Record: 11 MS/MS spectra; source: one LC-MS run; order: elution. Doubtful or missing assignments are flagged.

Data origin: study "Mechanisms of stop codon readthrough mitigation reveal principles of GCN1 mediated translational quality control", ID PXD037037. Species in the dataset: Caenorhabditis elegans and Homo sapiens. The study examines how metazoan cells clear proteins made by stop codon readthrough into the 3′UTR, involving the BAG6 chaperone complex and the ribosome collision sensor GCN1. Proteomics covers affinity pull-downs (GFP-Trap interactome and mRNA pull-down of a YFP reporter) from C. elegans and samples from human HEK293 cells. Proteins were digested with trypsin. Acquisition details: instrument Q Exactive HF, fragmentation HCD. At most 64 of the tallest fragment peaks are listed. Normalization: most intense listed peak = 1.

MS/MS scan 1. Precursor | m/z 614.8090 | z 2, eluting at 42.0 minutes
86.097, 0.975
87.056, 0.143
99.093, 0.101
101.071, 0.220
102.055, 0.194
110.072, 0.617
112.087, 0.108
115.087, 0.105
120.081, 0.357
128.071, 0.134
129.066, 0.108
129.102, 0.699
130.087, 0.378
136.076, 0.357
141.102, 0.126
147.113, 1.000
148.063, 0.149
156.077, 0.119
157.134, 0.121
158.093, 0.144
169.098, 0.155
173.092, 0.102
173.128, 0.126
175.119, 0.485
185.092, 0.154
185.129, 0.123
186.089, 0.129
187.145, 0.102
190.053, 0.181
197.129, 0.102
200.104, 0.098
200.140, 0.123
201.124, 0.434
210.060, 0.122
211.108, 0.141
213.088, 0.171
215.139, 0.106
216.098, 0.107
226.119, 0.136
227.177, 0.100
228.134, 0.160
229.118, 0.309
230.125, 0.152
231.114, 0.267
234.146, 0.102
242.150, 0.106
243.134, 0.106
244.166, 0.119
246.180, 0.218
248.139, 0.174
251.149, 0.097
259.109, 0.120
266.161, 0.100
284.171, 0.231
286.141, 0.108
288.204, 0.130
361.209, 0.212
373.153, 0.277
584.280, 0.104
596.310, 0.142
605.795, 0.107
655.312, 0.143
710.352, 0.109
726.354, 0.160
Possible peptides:
1) QFNLAANDAHK	very high
Chemical formula: C53H81N17O17; Calculated mass: 1227.5996 Da; Precursor mass error: +3.1 ppm; Intensity explained: 43%; Source protein: Probable voltage-dependent anion-selective channel (vdac-1, Q21752)
Peak annotations: {"y1": 147.113, "y2": 284.171, "y5": 584.280, "y6": 655.312, "y7": 726.354, "y1-H2O": 129.102, "y1-NH3": 130.087, "y2-H2O": 266.161, "b2-NH3": 259.109, "b3-NH3": 373.153, "a1": 101.071, "a2": 248.139, "imm(L/I)": 86.097, "imm(N)": 87.056, "imm(H)": 110.072, "imm(F)": 120.081}

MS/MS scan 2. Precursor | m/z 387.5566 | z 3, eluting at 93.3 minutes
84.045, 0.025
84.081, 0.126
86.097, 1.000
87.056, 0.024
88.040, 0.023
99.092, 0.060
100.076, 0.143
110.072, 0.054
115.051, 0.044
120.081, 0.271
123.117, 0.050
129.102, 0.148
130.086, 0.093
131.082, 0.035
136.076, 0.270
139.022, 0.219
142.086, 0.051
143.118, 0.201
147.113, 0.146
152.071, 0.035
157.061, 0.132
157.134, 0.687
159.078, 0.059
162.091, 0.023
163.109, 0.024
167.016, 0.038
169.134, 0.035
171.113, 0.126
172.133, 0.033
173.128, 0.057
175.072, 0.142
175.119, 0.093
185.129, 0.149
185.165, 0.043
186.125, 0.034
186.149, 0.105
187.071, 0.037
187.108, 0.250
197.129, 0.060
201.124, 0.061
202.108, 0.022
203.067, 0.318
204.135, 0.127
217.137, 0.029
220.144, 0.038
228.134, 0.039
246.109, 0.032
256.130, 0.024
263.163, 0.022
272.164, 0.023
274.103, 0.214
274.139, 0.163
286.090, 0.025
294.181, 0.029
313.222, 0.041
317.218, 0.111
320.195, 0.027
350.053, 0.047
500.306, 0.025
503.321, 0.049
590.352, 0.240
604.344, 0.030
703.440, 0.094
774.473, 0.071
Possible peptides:
1) ALSDALSK(+58.01)IGK	moderate
Peak annotations: {"y1": 147.113, "y2": 204.135, "y3": 317.218, "y4": 503.321, "y5": 590.352, "y6": 703.440, "y7": 774.473, "b2": 185.129, "b3": 272.164, "y1-H2O": 129.102, "y1-NH3": 130.086, "y2-H2O": 186.125, "y2-NH3": 187.108, "a2": 157.134, "int. IG-CO": 143.118, "int. DA-CO": 159.078, "int. IG": 171.113, "int. LS-CO": 173.128, "int. SD-CO": 175.072, "int. DA": 187.071, "int. LS": 201.124, "int. SD": 203.067, "int. SK(+58.01)-H2O": 256.130, "int. SDA": 274.103, "int. SK(+58.01)": 274.139, "int. LSK(+58.01)I": 500.306, "imm(K-NH3)": 84.081, "imm(L/I)": 86.097, "imm(D)": 88.040}

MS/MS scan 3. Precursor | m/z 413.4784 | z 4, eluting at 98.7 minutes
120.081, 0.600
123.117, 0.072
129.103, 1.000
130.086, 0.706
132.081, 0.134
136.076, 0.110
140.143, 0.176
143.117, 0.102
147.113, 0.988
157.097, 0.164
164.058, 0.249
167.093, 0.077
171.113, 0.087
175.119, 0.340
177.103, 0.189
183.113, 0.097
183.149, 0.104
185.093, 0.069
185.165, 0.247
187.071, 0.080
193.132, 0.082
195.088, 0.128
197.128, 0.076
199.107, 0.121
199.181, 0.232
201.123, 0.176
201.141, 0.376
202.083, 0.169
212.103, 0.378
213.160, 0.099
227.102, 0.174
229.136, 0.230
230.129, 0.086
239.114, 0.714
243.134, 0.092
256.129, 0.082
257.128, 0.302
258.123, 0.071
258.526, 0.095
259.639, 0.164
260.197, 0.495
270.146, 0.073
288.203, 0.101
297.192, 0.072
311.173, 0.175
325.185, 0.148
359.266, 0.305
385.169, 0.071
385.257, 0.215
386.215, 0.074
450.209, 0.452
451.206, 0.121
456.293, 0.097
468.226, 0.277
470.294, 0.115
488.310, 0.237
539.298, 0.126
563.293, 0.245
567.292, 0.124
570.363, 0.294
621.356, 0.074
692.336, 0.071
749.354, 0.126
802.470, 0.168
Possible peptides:
1) THPNIEGVSNLEVIK via the M+1 peak	very high
Chemical formula: C72H120N20O24; Calculated mass: 1648.8784 Da; Intensity explained: 42%; Source protein: Plectin/eS10 N-terminal domain-containing protein (rps-10, O01869)
Peak annotations: {"y1": 147.113, "y2": 260.197, "y3": 359.266, "y4": 488.310, "y7": 802.470, "b2": 239.114, "b4": 450.209, "b5": 563.293, "b6": 692.336, "b7": 749.354, "y1-H2O": 129.103, "y1-NH3": 130.086, "y4-H2O": 470.294, "int. PNI": 325.185}

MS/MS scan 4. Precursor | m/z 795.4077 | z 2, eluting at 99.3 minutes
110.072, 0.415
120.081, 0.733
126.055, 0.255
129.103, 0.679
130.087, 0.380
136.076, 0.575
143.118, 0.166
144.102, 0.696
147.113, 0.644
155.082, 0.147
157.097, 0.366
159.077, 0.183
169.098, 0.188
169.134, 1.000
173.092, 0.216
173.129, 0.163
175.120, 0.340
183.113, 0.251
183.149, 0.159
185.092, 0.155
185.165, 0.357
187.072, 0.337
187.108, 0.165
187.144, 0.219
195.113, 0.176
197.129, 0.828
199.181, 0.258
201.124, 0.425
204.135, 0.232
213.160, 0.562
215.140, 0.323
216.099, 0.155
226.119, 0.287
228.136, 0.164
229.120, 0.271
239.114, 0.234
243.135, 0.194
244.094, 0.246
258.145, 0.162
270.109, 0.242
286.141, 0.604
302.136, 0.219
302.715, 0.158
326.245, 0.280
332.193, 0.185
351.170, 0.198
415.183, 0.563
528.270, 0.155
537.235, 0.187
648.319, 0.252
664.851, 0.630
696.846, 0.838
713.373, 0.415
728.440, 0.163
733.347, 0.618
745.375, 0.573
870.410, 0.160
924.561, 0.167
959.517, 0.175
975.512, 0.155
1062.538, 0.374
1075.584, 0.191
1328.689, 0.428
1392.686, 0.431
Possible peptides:
1) VPPPQTVFSVGEM(+15.99)GK via the M+1 peak	very high
Chemical formula: C71H113N17O22S; Calculated mass: 1587.7967 Da; Intensity explained: 43%; Source protein: C2H2-type domain-containing protein (CELE_Y14H12B.1, H2L064)
Peak annotations: {"y1": 147.113, "y2": 204.135, "y3": 351.170, "y5": 537.235, "y8": 870.410, "y12++": 648.319, "y13": 1392.686, "y13++": 696.846, "y14++": 745.375, "b2": 197.129, "y1-H2O": 129.103, "y1-NH3": 130.087, "y2-NH3": 187.108, "y13-CH4SO": 1328.689, "y13-CH4SO++": 664.851, "y14-CH4SO++": 713.373, "a2": 169.134, "int. VGE": 286.141, "imm(F)": 120.081}

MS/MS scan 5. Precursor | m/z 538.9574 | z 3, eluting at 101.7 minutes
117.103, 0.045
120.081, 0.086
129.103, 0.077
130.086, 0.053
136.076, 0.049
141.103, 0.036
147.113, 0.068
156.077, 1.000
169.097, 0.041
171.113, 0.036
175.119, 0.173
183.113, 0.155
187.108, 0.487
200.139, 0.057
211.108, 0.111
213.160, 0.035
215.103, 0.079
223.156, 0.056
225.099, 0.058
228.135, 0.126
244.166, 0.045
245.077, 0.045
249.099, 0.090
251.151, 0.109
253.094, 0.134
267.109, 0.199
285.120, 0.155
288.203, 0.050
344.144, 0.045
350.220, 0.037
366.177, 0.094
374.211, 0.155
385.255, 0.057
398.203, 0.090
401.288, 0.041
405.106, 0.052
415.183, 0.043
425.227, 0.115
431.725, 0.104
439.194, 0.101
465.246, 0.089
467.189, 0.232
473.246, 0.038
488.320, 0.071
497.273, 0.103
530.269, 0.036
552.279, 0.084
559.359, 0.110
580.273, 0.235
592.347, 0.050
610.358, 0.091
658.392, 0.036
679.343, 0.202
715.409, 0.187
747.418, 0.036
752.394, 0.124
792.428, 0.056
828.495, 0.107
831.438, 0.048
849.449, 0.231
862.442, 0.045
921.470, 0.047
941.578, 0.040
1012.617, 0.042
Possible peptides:
1) VC(+57.02)DEVAIIGSK(+58.01)PLR	low
Peak annotations: {"y1": 175.119, "y2": 288.203, "y3": 385.255, "y5": 658.392, "y6": 715.409, "y7": 828.495, "y8": 941.578, "y9": 1012.617}

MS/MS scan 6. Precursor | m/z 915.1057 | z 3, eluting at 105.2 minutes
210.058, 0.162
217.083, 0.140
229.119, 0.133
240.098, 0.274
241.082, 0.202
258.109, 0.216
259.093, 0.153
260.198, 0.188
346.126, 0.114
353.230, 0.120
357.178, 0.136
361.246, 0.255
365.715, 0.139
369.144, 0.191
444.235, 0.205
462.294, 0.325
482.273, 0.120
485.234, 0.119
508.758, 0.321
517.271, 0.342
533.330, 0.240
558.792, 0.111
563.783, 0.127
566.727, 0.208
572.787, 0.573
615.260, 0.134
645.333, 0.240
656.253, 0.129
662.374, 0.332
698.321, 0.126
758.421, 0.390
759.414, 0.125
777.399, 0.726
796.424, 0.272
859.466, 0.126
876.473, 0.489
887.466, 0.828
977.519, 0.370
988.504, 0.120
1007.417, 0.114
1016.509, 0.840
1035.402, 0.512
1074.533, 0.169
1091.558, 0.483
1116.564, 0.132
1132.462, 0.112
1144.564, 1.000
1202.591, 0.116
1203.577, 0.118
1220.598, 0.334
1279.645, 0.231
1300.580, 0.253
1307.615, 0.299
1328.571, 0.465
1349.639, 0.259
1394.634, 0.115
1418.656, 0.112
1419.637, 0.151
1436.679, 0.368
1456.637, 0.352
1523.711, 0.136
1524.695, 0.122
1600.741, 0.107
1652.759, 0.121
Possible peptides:
1) PVREYLEEQYSEENTVDEATTLK	very high
Chemical formula: C118H183N29O46; Calculated mass: 2742.2872 Da; Precursor mass error: +2.9 ppm; Intensity explained: 71%; Source protein: Proteasome subunit alpha type-7 (pas-4, Q95005)
Peak annotations: {"y2": 260.198, "y3": 361.246, "y4": 462.294, "y5": 533.330, "y6": 662.374, "y7": 777.399, "y8": 876.473, "y9": 977.519, "y10": 1091.558, "y11": 1220.598, "y12": 1349.639, "y13": 1436.679, "b3": 353.230, "b4": 482.273, "b5": 645.333, "b6": 758.421, "b7": 887.466, "b7++": 444.235, "b8": 1016.509, "b8++": 508.758, "b9": 1144.564, "b9++": 572.787, "b10": 1307.615, "b12": 1523.711, "b13": 1652.759, "y10-NH3": 1074.533, "y11-H2O": 1202.591, "y11-NH3": 1203.577, "y13-H2O": 1418.656, "y13-NH3": 1419.637, "b9-H2O++": 563.783, "a7": 859.466, "a9": 1116.564, "int. SE": 217.083, "int. EQ-H2O": 240.098, "int. EE-H2O": 241.082, "int. EQ": 258.109, "int. EE": 259.093, "int. SEE": 346.126}

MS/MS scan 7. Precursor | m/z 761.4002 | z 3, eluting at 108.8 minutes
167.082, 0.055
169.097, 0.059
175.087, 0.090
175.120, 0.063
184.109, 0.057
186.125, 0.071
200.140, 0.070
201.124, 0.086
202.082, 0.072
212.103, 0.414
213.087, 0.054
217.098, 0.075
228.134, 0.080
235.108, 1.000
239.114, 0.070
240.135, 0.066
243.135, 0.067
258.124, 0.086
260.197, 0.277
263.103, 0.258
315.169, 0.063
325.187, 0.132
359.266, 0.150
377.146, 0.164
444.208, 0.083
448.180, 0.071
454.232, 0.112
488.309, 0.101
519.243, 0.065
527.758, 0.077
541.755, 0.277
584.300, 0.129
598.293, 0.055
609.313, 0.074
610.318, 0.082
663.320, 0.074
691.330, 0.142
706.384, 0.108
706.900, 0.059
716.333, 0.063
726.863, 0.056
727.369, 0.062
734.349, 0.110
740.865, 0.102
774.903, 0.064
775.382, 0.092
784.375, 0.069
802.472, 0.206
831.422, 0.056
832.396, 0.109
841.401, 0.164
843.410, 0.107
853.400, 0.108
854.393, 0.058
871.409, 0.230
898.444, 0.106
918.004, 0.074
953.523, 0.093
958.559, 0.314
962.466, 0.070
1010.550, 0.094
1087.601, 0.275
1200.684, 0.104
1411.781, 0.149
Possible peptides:
1) DFNAK(+57.02)THPNIEGVSNLEVIK	moderate
Peak annotations: {"y2": 260.197, "y3": 359.266, "y4": 488.309, "y7": 802.472, "y9": 958.559, "y10": 1087.601, "y11": 1200.684, "y13": 1411.781, "y16++": 918.004, "y17++": 953.523, "y18++": 1010.550, "b2": 263.103, "b3": 377.146, "b4": 448.180, "b6": 734.349, "b7": 871.409, "b9++": 541.755, "b10++": 598.293, "b12++": 691.330, "b13++": 740.865, "b14++": 784.375, "b15++": 841.401, "b17++": 962.466, "b6-H2O": 716.333, "b7-H2O": 853.400, "b14-H2O++": 775.382, "b15-H2O++": 832.396, "a2": 235.108, "a7": 843.410, "int. PN-CO": 184.109, "int. NI-CO": 200.140, "int. SN": 202.082, "int. PN": 212.103, "int. NI": 228.134, "int. TH": 239.114, "int. IE": 243.135, "int. SNL": 315.169, "int. PNI": 325.187, "int. SNLE": 444.208, "int. PNIE": 454.232, "int. PNIEGV": 610.318}

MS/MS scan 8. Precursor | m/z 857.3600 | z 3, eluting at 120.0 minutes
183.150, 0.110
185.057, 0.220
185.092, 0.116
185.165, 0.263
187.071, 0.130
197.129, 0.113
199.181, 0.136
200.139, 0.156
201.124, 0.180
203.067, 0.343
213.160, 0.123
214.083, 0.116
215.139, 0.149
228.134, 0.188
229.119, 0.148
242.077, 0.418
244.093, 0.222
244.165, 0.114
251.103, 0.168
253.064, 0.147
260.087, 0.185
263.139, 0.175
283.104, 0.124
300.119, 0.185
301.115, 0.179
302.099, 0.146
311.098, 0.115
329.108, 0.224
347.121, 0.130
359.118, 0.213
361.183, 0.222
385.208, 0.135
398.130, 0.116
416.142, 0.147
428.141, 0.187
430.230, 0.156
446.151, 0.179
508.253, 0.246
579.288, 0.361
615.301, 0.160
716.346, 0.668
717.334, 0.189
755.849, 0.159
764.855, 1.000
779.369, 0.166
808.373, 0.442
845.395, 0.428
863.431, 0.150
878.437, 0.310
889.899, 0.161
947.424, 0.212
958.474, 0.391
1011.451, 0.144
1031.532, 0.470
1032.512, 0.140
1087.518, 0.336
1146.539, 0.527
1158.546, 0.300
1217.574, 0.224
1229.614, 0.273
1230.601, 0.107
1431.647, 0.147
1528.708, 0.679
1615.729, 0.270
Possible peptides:
1) DSGSSN(+0.98)GADYSPSDAAELEHAFGER	high
Chemical formula: C105H152N30O46; Calculated mass: 2569.0477 Da; Precursor mass error: +4.1 ppm; Intensity explained: 63%; Source protein: Argonaute protein hrde-1 (hrde-1, Q09249)
Peak annotations: {"y3": 361.183, "y4": 508.253, "y5": 579.288, "y6": 716.346, "y7": 845.395, "y8": 958.474, "y9": 1087.518, "y10": 1158.546, "y11": 1229.614, "y11++": 615.301, "y13": 1431.647, "y14": 1528.708, "y14++": 764.855, "y15": 1615.729, "y15++": 808.373, "y16++": 889.899, "y17++": 947.424, "y19++": 1011.451, "b2": 203.067, "b3": 260.087, "b4": 347.121, "y14-H2O++": 755.849, "b2-H2O": 185.057, "b3-H2O": 242.077, "b4-H2O": 329.108, "b5-H2O": 416.142, "int. SP": 185.092, "int. AD": 187.071, "int. N(+0.98)GA": 244.093, "int. YS": 251.103, "int. PSD": 300.119, "int. N(+0.98)GAD": 359.118, "int. AAEL": 385.208}

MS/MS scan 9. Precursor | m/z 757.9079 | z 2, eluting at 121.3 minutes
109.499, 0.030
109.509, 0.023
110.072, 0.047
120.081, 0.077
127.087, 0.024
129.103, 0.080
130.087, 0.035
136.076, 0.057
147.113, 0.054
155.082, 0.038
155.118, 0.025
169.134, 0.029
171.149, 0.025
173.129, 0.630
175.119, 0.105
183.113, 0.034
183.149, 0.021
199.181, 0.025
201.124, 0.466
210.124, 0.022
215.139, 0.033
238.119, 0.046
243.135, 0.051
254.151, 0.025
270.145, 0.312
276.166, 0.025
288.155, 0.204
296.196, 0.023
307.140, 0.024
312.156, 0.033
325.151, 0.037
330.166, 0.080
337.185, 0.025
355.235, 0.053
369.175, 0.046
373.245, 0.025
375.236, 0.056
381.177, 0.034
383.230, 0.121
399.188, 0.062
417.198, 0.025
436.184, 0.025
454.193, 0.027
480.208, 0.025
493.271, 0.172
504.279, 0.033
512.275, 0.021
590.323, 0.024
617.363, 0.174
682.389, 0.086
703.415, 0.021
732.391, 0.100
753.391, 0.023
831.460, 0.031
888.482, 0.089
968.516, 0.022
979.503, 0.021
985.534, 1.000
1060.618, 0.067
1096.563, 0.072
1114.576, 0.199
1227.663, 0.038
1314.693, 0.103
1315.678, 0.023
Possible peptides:
1) SISIEPGVDIEVTR	very high
Chemical formula: C65H111N17O24; Calculated mass: 1513.7988 Da; Precursor mass error: +1.6 ppm; Intensity explained: 78%; Source protein: Small ribosomal subunit protein uS10 (rps-20, Q8WQA8)
Peak annotations: {"y1": 175.119, "y2": 276.166, "y3": 375.236, "y4": 504.279, "y5": 617.363, "y6": 732.391, "y7": 831.460, "y8": 888.482, "y9": 985.534, "y9++": 493.271, "y10": 1114.576, "y11": 1227.663, "y12": 1314.693, "b2": 201.124, "b3": 288.155, "y9-NH3": 968.516, "y10-H2O": 1096.563, "b2-H2O": 183.113, "b3-H2O": 270.145, "b4-H2O": 383.230, "b5-H2O": 512.275, "a2": 173.129, "int. PG-CO": 127.087, "int. PG": 155.082, "int. IE-CO": 215.139, "int. IE": 243.135, "int. PGV": 254.151, "int. SIE-H2O": 312.156, "int. SIE": 330.166, "int. PGVD": 369.175}

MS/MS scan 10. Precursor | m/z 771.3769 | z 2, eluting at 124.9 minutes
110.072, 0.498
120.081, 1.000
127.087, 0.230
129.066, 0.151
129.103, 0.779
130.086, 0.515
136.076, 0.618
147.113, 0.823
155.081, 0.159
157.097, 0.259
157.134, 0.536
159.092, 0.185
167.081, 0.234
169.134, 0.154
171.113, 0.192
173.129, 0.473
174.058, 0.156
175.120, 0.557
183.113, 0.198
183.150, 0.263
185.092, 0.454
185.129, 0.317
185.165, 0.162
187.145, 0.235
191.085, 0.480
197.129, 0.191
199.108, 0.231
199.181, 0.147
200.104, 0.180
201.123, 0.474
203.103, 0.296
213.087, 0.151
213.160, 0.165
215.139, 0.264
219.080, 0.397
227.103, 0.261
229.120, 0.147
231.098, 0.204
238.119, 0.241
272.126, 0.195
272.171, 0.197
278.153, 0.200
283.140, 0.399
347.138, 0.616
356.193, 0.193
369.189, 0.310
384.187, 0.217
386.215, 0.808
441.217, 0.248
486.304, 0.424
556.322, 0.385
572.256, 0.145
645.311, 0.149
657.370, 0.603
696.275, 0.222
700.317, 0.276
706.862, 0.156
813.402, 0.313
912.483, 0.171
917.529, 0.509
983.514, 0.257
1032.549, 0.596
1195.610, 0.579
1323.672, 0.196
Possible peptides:
1) SSPSAQAVLGAMYMK via the M+1 peak	moderate
2) SSPSAQ(+0.98)AVLGAMYMK	very low
The extra dalton could be deamidation or an isotope peak.
Source protein: S5 DRBM domain-containing protein (sel-1, G5EFG0)
Peak annotations under the best match: {"y1": 147.113, "y2": 278.153, "y3": 441.217, "y4": 572.256, "y6": 700.317, "y7": 813.402, "y9": 983.514, "b3": 272.126, "y1-H2O": 129.103, "y1-NH3": 130.086, "imm(Y)": 136.076}

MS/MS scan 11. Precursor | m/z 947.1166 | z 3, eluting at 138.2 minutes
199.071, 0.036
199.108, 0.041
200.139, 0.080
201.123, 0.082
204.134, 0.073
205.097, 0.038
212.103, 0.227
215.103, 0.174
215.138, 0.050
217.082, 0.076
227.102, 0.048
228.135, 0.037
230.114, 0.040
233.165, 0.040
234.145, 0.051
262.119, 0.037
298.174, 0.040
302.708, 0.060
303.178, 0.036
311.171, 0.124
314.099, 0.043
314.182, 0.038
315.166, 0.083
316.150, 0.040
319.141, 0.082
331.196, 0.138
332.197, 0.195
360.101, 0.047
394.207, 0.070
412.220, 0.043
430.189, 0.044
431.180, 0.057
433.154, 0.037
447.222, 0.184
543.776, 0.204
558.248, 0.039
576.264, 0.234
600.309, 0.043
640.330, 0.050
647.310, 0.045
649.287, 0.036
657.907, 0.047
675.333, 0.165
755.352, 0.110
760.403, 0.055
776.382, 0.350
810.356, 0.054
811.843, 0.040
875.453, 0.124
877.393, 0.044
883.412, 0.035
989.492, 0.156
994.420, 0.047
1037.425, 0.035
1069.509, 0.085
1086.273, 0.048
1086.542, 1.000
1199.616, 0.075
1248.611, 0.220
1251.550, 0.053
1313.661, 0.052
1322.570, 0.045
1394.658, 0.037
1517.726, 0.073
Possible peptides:
1) VDTDTSDM(+15.99)LK(+58.01)AAGFNLPNVTVEDQGK	moderate
Peak annotations: {"y2": 204.134, "y3": 332.197, "y4": 447.222, "y5": 576.264, "y6": 675.333, "y7": 776.382, "y8": 875.453, "y9": 989.492, "y10": 1086.542, "y10++": 543.776, "y11": 1199.616, "y11++": 600.309, "y12": 1313.661, "b2": 215.103, "b3": 316.150, "b4": 431.180, "b9": 994.420, "b11": 1251.550, "b12": 1322.570, "b16++": 877.393, "y3-H2O": 314.182, "y3-NH3": 315.166, "y4-NH3": 430.189, "y5-H2O": 558.248, "y10-NH3": 1069.509, "b15-H2O++": 811.843, "int. DT-H2O": 199.071, "int. NL-CO": 200.139, "int. VT": 201.123, "int. GF": 205.097, "int. PN": 212.103, "int. DT": 217.082, "int. NL": 228.135, "int. FN": 262.119, "int. PNV": 311.171, "int. GFN": 319.141, "int. PNVT": 412.220, "int. DTDT": 433.154, "int. PNVTVE": 640.330}